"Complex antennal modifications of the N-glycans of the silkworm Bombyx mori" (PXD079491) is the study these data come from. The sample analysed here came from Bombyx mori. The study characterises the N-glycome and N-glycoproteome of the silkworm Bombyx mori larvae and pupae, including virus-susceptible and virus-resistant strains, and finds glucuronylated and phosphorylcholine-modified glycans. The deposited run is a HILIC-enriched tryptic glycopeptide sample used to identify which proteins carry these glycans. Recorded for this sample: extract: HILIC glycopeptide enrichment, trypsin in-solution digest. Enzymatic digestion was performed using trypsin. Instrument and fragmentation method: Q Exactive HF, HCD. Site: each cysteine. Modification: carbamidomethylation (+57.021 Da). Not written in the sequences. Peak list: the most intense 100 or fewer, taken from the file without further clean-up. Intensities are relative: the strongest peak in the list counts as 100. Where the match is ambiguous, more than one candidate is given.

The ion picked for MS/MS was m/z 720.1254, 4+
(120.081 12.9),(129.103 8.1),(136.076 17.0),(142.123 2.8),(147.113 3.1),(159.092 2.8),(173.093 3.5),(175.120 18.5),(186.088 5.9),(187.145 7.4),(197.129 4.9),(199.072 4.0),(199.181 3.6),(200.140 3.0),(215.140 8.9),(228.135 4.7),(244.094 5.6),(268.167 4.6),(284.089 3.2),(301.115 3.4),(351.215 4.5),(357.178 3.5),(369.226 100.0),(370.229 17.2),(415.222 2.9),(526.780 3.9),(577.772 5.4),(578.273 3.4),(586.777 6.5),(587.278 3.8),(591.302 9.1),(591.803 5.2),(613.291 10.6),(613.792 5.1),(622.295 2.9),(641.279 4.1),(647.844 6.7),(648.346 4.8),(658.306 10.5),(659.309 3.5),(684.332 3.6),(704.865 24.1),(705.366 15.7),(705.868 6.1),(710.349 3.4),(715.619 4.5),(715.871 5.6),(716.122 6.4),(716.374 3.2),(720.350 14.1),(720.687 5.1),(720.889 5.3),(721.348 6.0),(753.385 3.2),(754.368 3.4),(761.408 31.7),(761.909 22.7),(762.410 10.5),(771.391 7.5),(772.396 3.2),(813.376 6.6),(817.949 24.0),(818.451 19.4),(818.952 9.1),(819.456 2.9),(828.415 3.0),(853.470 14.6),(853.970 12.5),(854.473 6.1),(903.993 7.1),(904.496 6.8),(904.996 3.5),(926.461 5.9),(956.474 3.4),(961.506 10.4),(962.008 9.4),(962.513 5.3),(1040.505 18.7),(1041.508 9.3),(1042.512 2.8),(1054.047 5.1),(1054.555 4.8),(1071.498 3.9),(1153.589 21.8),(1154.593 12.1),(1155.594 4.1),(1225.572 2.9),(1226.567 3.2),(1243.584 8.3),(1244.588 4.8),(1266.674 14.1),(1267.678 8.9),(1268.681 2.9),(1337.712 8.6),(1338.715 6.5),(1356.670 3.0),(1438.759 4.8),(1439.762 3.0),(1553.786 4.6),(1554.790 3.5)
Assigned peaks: 175.120 -> y1, 369.226 -> y3, 526.780 -> y9++, 591.302 -> y10++, 647.844 -> y11++, 704.865 -> y12++, 761.408 -> y13++, 817.949 -> y14++, 853.470 -> y15++, 903.993 -> y16++, 961.506 -> y17++, 1054.047 -> y19++, 215.140 -> b2, 415.222 -> b4, 658.306 -> b6, 771.391 -> b7, 828.415 -> b8, 956.474 -> b9, 1071.498 -> b10, 1243.584 -> b12, 1356.670 -> b13, 351.215 -> y3-H2O, 197.129 -> b2-H2O, 268.167 -> b3-H2O, 641.279 -> b6-NH3, 753.385 -> b7-H2O, 754.368 -> b7-NH3, 1225.572 -> b12-H2O, 1226.567 -> b12-NH3, 187.145 -> a2, 715.619 -> precursor-H2O++++, 715.871 -> precursor-NH3++++, 173.093 -> internal TA, 186.088 -> internal GQ, 200.140 -> internal IN-CO, 228.135 -> internal IN, 244.094 -> internal EN, 301.115 -> internal GQD, 357.178 -> internal NEL, 370.229 -> y3 isotope, 591.803 -> y10++ isotope, 648.346 -> y11++ isotope, 659.309 -> b6 isotope, 705.366 -> y12++ isotope, 705.868 -> y12++ 2nd isotope, 716.122 -> precursor-NH3++++ isotope, 716.374 -> precursor-NH3++++ 2nd isotope, 761.909 -> y13++ isotope, 762.410 -> y13++ 2nd isotope, 772.396 -> b7 isotope, 818.451 -> y14++ isotope, 818.952 -> y14++ 2nd isotope, 819.456 -> y14++ 3rd isotope, 853.970 -> y15++ isotope, 854.473 -> y15++ 2nd isotope, 904.496 -> y16++ isotope, 904.996 -> y16++ 2nd isotope, 962.008 -> y17++ isotope, 962.513 -> y17++ 2nd isotope, 1054.555 -> y19++ isotope, 1244.588 -> b12 isotope
Peptide: ITAENELGQDTAIINIEISDRPDPPR (confident)
Monoisotopic mass: 2876.4516 Da; Mass error: +7.3 ppm; Intensity explained: 68%; Backbone bonds with an ion: 16 of 25; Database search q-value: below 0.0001; Measured neutral mass: 2876.472 Da; Order not shown by the fragments: I1-T2, A3-E4, N5-E6, I18-D23